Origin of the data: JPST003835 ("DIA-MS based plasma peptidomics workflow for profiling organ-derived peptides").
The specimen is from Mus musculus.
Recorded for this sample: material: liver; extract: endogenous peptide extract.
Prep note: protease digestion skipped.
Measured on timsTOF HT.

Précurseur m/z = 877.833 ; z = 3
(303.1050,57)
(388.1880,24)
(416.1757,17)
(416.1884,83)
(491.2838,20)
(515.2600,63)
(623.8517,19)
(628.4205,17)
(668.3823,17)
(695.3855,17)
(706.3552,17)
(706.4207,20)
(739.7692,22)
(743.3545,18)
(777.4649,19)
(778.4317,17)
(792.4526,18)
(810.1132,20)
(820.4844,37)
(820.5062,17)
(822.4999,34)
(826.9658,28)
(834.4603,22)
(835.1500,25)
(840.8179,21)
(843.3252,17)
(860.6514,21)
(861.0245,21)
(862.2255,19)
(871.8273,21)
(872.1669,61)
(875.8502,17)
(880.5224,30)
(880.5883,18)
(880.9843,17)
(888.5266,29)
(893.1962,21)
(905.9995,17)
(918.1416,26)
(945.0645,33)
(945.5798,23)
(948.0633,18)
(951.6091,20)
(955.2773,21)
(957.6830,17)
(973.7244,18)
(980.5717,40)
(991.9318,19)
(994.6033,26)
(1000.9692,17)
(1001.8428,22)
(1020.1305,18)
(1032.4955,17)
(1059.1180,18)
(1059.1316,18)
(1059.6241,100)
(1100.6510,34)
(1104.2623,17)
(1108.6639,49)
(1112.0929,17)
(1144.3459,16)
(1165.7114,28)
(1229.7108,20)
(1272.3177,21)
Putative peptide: (+42.01)-MELVEVLKRGVQQVTGHGGLRGLL (90%)
Modified residues: acetylation on the N-terminus; Formula: C115H199N35O33S; Matched intensity: 37%; Bonds covered: 11 of 23; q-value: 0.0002; Observed mass: 2630.477 Da
Peak labels:
* 416.1884 = b3
* 515.2600 = b4
* 872.1669 = precursor-NH3^3
* 303.1050 = b2
* 1108.6639 = y21^2
* 980.5717 = y10
* 822.4999 = y8
* 945.0645 = y18^2
* 888.5266 = y17^2
* 994.6033 = y19^2
* 388.1880 = a3
* 871.8273 = precursor-H2O^3
* 1229.7108 = y23^2
* 1059.1180 = y20^2
* 743.3545 = b6
* 668.3823 = y13^2
* 628.4205 = y6